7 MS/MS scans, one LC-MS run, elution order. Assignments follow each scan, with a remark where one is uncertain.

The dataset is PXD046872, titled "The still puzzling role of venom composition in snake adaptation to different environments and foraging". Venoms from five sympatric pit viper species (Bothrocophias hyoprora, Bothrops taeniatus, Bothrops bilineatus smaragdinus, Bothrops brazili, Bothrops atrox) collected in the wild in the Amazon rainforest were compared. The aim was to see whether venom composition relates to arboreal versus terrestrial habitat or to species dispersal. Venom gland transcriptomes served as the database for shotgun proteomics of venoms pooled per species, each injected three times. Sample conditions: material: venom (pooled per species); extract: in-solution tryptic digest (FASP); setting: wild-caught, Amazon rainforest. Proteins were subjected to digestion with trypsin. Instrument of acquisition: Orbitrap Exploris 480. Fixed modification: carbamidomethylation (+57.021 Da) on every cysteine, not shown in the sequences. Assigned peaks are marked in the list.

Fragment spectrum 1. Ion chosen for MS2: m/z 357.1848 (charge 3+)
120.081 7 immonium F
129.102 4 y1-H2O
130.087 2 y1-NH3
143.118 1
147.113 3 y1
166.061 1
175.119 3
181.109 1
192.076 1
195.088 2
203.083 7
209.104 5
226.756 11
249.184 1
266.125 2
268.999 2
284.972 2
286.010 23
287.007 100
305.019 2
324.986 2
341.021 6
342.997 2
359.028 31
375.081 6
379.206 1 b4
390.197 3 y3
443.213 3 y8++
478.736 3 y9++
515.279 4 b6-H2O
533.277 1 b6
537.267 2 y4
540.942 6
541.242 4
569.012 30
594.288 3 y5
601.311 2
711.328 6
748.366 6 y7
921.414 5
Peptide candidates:
1) LAHGPGFNEK 0.90

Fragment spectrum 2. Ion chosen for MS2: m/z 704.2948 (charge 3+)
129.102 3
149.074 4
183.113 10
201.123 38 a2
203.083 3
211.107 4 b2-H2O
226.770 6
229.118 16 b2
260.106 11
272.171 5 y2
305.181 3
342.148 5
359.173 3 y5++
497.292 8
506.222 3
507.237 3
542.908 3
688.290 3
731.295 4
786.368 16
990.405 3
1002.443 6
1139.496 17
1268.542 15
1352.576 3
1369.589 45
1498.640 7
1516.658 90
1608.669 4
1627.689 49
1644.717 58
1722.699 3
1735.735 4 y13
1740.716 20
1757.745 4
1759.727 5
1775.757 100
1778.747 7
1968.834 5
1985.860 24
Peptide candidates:
1) EVM[Oxidation]QFTEHTDCECRPR 0.40
2) EVMQFTEH[Oxidation]TDCECRPR 0.05

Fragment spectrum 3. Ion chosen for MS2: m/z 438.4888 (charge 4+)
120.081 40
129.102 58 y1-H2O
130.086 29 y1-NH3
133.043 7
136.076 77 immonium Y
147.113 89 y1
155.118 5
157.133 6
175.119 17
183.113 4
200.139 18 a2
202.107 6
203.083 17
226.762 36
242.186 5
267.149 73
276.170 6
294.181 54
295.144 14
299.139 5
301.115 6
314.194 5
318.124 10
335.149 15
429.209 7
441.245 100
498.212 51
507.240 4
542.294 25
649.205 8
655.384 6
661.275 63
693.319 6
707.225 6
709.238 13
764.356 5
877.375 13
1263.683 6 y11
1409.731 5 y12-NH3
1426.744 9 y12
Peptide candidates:
1) NLPYGRPQVLQNHSK 0.35

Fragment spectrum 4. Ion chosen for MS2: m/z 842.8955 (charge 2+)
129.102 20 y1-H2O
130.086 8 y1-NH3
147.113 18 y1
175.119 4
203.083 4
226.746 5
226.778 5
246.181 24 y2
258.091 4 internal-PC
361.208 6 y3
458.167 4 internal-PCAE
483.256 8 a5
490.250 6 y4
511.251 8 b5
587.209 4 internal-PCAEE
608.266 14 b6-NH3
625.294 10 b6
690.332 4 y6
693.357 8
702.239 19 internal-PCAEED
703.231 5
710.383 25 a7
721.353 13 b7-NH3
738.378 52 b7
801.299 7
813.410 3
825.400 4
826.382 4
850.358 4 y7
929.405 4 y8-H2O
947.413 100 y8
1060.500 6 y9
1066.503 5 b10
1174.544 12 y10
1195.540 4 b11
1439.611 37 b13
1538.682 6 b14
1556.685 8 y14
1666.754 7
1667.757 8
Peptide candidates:
1) KEN[Ammonia-loss]GVNIPCAEEDVK 0.70

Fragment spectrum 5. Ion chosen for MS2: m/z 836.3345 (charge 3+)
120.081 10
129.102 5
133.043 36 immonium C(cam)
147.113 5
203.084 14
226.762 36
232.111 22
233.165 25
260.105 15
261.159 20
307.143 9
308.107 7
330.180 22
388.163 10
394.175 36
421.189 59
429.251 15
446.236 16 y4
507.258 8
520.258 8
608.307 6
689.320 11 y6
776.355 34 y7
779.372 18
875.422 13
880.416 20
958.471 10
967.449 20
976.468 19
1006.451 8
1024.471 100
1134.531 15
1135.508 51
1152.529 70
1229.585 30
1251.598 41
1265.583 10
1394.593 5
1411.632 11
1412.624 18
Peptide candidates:
1) DSCSCGANSCIM[Oxidation]SATISNEPSSR 0.60

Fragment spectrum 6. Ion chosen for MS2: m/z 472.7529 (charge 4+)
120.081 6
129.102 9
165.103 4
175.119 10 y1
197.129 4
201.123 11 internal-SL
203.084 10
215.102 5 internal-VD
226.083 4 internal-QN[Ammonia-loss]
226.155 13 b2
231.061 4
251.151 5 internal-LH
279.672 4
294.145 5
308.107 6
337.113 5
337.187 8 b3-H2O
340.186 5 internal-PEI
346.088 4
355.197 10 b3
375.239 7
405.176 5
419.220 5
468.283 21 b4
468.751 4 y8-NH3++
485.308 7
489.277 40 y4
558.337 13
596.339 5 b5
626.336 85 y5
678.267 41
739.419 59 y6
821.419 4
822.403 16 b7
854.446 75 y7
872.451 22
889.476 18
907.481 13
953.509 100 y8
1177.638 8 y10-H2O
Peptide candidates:
1) KPEIQN[Ammonia-loss]EIVDLHNSLR 0.70

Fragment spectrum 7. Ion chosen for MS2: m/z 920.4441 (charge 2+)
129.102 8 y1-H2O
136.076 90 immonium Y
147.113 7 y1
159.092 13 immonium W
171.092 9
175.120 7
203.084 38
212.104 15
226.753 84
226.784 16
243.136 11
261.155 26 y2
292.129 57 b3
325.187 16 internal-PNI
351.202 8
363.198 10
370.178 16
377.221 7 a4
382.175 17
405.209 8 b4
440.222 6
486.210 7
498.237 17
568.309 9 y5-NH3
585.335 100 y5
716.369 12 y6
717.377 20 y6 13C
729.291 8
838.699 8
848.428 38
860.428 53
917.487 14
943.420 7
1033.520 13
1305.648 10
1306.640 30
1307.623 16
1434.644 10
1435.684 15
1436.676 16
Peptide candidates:
1) AGYLESWDSLMPNINK as its M+2 isotope 0.85